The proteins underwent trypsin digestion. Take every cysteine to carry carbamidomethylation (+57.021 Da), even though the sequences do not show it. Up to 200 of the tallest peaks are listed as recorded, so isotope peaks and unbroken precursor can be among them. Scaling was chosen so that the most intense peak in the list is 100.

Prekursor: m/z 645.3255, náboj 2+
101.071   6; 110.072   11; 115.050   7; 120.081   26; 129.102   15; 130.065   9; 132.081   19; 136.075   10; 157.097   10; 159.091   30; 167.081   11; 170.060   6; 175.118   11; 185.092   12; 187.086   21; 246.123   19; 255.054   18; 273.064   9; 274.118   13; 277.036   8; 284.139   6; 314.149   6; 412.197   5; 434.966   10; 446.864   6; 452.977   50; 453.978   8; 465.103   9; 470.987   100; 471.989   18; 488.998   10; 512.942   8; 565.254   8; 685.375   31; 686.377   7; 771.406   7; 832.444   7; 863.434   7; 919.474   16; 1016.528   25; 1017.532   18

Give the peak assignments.
101.071 (immonium Q) | 120.081 (immonium F) | 159.091 (immonium W) | 175.118 (y1) | 246.123 (a2) | 274.118 (b2) | 412.197 (PWQ internal) | 685.375 (y5) | 686.377 (y5 M+1) | 832.444 (y6) | 919.474 (y7) | 1016.528 (y8) | 1017.532 (y8 M+1)

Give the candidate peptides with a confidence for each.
{"SWPSFPWQVR": "98%"}

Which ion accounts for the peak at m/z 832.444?
m/z: 832.444 | Ion: y6 | Description: the last 6 residues (FPWQVR), charge 1+

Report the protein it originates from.
Vitamin K-dependent protein Z (Proz_predicted, A6IWJ9), residues 230 to 239 (other genes whose proteins hold it: 1).

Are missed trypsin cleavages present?
No site was missed.

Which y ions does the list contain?
y1, y5, y6, y7 and y8.